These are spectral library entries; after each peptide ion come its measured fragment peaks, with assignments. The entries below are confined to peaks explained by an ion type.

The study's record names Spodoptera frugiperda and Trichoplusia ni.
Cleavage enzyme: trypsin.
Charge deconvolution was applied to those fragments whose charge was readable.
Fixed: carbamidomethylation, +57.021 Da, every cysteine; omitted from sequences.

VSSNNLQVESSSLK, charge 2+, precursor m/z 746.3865
(129.102 24) y1-18
(130.087 16) y1-17
(147.113 33) y1
(159.113 38) a2
(169.097 30) b2-18
(187.108 33) b2
(200.139 13) internal-NL-28
(201.123 12) internal-SL
(202.082 32) internal-SN
(228.134 13) internal-NL
(229.093 17) internal-NN
(229.118 8) internal-VE
(242.150 8) internal-LQ
(256.130 21) b3-18
(260.197 18) y2
(316.124 16) internal-SNN
(342.177 9) internal-NNL
(347.229 24) y3
(357.176 10) internal-QVE
(403.156 13) internal-SSNN
(434.261 26) y4
(485.199 29) b5-17
(521.294 62) y5
(598.283 10) b6-17
(632.327 16) y6-18
(650.336 80) y6
(749.404 100) y7
(842.433 10) b8
(859.451 19) y8-18
(860.439 58) y8-17
(877.462 92) y8
(990.550 51) y9
(1104.590 28) y10
(1218.635 10) y11
(1305.666 15) y12
Assignment confidence: 99%

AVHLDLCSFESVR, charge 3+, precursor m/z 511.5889
(110.072 35) immonium H
(120.081 100) immonium F
(133.043 47) immonium C(cam)
(143.118 11) a2
(158.092 12) y1-17
(159.113 9) internal-SV-28
(175.119 47) y1
(187.108 7) internal-SV
(201.123 4) internal-LD-28
(207.113 23) internal-SF-28
(223.155 5) internal-HL-28
(229.119 3) internal-LD
(235.108 7) internal-SF
(237.135 3) internal-VH
(249.123 6) internal-FE-28
(251.151 12) internal-HL
(257.161 8) y2-17
(274.187 9) y2
(277.118 6) internal-FE
(290.161 9) b3-18
(308.172 44) b3
(344.192 5) y3-17
(361.219 63) y3
(364.150 4) internal-SFE
(366.177 28) internal-HLD
(393.261 3) a4
(421.256 13) b4
(465.246 7) internal-VHLD
(472.249 22) y4-18
(479.261 8) internal-HLDL
(490.262 86) y4
(518.271 4) b5-18
(536.283 76) b5
(621.372 29) a6
(637.330 49) y5
(649.367 33) b6
(706.349 8) y6-18
(724.362 62) y6
(809.395 6) b7
(878.416 5) b8-18
(884.392 5) y7
(896.426 3) b8
Assignment confidence: 99%